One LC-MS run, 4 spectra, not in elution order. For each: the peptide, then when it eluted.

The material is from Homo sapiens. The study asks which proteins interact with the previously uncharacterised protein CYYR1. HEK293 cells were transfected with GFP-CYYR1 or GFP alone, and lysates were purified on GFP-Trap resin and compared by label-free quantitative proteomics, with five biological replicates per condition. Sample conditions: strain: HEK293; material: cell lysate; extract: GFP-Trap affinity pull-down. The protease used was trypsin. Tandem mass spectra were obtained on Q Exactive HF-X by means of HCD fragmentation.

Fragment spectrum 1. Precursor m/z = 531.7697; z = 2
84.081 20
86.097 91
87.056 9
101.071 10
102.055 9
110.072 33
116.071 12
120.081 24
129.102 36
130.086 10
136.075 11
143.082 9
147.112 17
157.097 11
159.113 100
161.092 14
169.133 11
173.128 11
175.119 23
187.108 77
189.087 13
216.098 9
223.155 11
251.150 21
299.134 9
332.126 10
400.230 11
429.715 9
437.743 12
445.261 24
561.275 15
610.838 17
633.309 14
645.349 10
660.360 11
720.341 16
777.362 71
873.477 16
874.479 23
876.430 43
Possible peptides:
1) SVVGSGSWQR	99%
Annotation:
84.081 20 ?
86.097 91 ?
87.056 9 ?
101.071 10 Q immonium
102.055 9 ?
110.072 33 ?
116.071 12 ?
120.081 24 ?
129.102 36 ?
130.086 10 ?
136.075 11 ?
143.082 9 ?
147.112 17 ?
157.097 11 ?
159.113 100 a2+
161.092 14 ?
169.133 11 ?
173.128 11 ?
175.119 23 y1+
187.108 77 b2+
189.087 13 ?
216.098 9 ?
223.155 11 ?
251.150 21 ?
299.134 9 ?
332.126 10 ?
400.230 11 ?
429.715 9 y8-H2O++
437.743 12 ?
445.261 24 ?
561.275 15 ?
610.838 17 ?
633.309 14 y5+
645.349 10 ?
660.360 11 ?
720.341 16 y6+
777.362 71 y7+
873.477 16 ?
874.479 23 ?
876.430 43 y8+
RT (min): 32.6

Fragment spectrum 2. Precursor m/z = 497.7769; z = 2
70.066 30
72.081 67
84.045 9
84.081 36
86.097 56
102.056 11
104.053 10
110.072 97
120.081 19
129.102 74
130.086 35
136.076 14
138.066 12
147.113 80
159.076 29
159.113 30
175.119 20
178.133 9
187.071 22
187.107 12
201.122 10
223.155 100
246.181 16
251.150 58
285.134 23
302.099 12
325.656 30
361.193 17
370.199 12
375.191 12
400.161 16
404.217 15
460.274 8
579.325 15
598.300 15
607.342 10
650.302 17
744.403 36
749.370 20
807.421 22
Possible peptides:
1) HIHFDVVK	99%
Annotation:
70.066 30 ?
72.081 67 V immonium
84.045 9 ?
84.081 36 K-NH3 immonium
86.097 56 L/I immonium
102.056 11 ?
104.053 10 ?
110.072 97 H immonium
120.081 19 F immonium
129.102 74 y1-H2O+
130.086 35 y1-NH3+
136.076 14 ?
138.066 12 ?
147.113 80 y1+
159.076 29 ?
159.113 30 ?
175.119 20 ?
178.133 9 ?
187.071 22 ?
187.107 12 ?
201.122 10 ?
223.155 100 a2+
246.181 16 y2+
251.150 58 b2+
285.134 23 int. HF
302.099 12 ?
325.656 30 b5++
361.193 17 ?
370.199 12 b3-H2O+
375.191 12 b6++
400.161 16 int. HFD
404.217 15 ?
460.274 8 y4+
579.325 15 ?
598.300 15 ?
607.342 10 y5+
650.302 17 b5+
744.403 36 y6+
749.370 20 b6+
807.421 22 ?
RT (min): 28.5

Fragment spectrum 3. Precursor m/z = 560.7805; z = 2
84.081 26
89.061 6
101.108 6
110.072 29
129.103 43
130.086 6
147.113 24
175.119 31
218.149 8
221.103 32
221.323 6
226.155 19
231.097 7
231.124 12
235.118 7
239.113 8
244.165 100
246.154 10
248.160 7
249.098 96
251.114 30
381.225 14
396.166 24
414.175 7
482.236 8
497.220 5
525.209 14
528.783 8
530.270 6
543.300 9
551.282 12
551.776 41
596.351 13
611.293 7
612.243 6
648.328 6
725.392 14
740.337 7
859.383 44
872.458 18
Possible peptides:
1) (-17.03)-QHFESKHPK	99%
Annotation:
84.081 26 K-NH3 immonium
89.061 6 ?
101.108 6 K immonium
110.072 29 H immonium
129.103 43 y1-H2O+
130.086 6 y1-NH3+
147.113 24 y1+
175.119 31 ?
218.149 8 ?
221.103 32 a2+
221.323 6 ?
226.155 19 y2-H2O+
231.097 7 ?
231.124 12 ?
235.118 7 int. HP
239.113 8 ?
244.165 100 y2+
246.154 10 ?
248.160 7 ?
249.098 96 b2+
251.114 30 ?
381.225 14 y3+
396.166 24 b3+
414.175 7 int. HFE
482.236 8 int. ESKH
497.220 5 ?
525.209 14 b4+
528.783 8 ?
530.270 6 ?
543.300 9 ?
551.282 12 ?
551.776 41 prec-H2O++
596.351 13 y5+
611.293 7 ?
612.243 6 b5+
648.328 6 ?
725.392 14 y6+
740.337 7 b6+
859.383 44 b7-H2O+
872.458 18 y7+
RT (min): 16.0

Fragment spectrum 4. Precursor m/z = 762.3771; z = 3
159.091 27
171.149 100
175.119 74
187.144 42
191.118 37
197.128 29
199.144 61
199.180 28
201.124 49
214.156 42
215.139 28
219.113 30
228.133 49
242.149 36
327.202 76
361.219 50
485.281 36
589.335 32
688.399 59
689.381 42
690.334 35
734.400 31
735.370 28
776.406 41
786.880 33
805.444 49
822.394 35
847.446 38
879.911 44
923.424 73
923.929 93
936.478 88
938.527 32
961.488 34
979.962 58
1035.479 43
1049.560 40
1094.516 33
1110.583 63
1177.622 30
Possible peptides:
1) VVQLSDACDMLGDHIVLDSVR	99%
Annotation:
159.091 27 ?
171.149 100 a2+
175.119 74 y1+
187.144 42 ?
191.118 37 ?
197.128 29 ?
199.144 61 b2+
199.180 28 ?
201.124 49 int. LS
214.156 42 int. QL-CO
215.139 28 ?
219.113 30 ?
228.133 49 int. VQ
242.149 36 int. QL
327.202 76 b3+
361.219 50 y3+
485.281 36 ?
589.335 32 y5+
688.399 59 y6+
689.381 42 ?
690.334 35 ?
734.400 31 ?
735.370 28 y13++
776.406 41 ?
786.880 33 y14++
805.444 49 ?
822.394 35 y15++
847.446 38 ?
879.911 44 y16++
923.424 73 y17++
923.929 93 y17++ isotope
936.478 88 ?
938.527 32 y8+
961.488 34 ?
979.962 58 y18++
1035.479 43 y19-NH3++
1049.560 40 ?
1094.516 33 ?
1110.583 63 y10+
1177.622 30 ?
RT (min): 82.9